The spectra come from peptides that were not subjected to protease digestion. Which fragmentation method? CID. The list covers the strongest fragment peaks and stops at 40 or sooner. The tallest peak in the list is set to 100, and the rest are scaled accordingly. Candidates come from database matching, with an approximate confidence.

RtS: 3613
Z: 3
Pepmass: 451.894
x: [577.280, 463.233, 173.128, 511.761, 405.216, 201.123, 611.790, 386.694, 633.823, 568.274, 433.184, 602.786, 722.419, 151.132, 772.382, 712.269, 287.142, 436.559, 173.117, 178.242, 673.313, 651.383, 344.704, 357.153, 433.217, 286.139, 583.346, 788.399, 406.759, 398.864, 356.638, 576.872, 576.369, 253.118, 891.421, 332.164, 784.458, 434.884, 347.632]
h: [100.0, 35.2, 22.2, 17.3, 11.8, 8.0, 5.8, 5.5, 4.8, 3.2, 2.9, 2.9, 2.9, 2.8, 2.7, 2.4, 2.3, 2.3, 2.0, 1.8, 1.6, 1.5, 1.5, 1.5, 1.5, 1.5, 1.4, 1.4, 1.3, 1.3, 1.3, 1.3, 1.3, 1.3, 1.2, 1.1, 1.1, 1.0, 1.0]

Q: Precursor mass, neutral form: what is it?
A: A neutral mass of 1352.660 Da follows from (m/z − 1.00728) × 3.

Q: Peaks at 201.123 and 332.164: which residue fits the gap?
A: Between the peaks lies a gap of 131.041, matching methionine (M), for which the residue mass is 131.040.

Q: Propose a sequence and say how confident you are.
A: SLMPHFKSMYL [almost certain, 99%]

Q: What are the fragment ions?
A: a2 (173.13), b2 (201.12), b3 (332.16), y7++ (463.23), y8++ (511.76), y9-H2O++ (568.27), y9++ (577.28), b10-H2O++ (602.79), b10++ (611.79), y10++ (633.82), y6 (788.40)

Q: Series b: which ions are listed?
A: b2, b3 and b10.

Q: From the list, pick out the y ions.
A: y6, y7, y8, y9 and y10.

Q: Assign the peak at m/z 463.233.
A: That peak, m/z 463.233, is y7++: the last 7 residues (HFKSMYL), charge 2+.

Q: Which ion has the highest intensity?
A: That peak, m/z 577.280, is y9++: the last 9 residues (MPHFKSMYL), charge 2+.